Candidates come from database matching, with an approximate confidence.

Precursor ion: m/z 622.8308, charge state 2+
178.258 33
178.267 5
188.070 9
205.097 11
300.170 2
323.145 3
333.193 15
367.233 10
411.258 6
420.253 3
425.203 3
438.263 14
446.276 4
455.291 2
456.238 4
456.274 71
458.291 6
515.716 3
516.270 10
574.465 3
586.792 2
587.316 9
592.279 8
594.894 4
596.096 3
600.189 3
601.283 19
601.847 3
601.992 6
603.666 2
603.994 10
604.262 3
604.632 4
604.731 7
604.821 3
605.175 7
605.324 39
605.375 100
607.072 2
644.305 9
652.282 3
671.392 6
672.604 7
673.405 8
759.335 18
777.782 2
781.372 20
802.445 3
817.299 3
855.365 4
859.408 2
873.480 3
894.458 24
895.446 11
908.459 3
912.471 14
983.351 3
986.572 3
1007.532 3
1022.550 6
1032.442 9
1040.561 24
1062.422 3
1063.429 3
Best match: EELAENILKW
Assignment confidence: near certain
Alternative assignments: nothing close
Mods: none; Matched intensity: 23%; Protein: HAUS augmin-like complex subunit 2 (HAUS2, Q9NVX0); Organism: Homo sapiens; Measured neutral mass: 1243.647 Da
Peak labels:
mz,ion
205.097,y1
333.193,y2
425.203,b4-H2O
446.276,y3
673.405,y5
781.372,b7-H2O
802.445,y6
873.480,y7
894.458,b8-H2O
895.446,b8-NH3
912.471,b8
986.572,y8
1022.550,b9-H2O
1040.561,b9

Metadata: The sample was prepared from Homo sapiens. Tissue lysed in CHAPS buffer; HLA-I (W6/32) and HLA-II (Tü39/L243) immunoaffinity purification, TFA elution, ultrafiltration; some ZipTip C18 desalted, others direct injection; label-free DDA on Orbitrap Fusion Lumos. Sample details: material: brain tumor tissue; clinical group: medulloblastoma; extract: HLA class I immunoprecipitation (W6/32). No protease step here; the peptides were measured undigested. Fragmentation by CID; spectra measured on Orbitrap Fusion Lumos.